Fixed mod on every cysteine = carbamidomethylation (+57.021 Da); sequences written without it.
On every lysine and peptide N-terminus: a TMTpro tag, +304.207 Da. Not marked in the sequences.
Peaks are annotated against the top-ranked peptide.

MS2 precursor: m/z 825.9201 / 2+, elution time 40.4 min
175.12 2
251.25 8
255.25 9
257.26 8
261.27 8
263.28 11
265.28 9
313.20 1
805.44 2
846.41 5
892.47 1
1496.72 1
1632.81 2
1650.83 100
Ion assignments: 175.12 -> y1, 805.44 -> b6, 846.41 -> y8, 892.47 -> b7, 1650.83 -> parent
Candidate: SVAGADSPQSSANR (uncertain)
Precursor neutral mass: 1649.826 Da

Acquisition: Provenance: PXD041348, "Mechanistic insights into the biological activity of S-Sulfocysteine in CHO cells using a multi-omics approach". The sample under study is from Cricetulus griseus. Experimental condition: run type: fraction series; strain: CHO-K1 GS; material: cells; extract: tryptic peptides, high pH reversed-phase fraction; fraction: fraction 1. Digestion was done with trypsin. MS instrument: timsTOF Pro.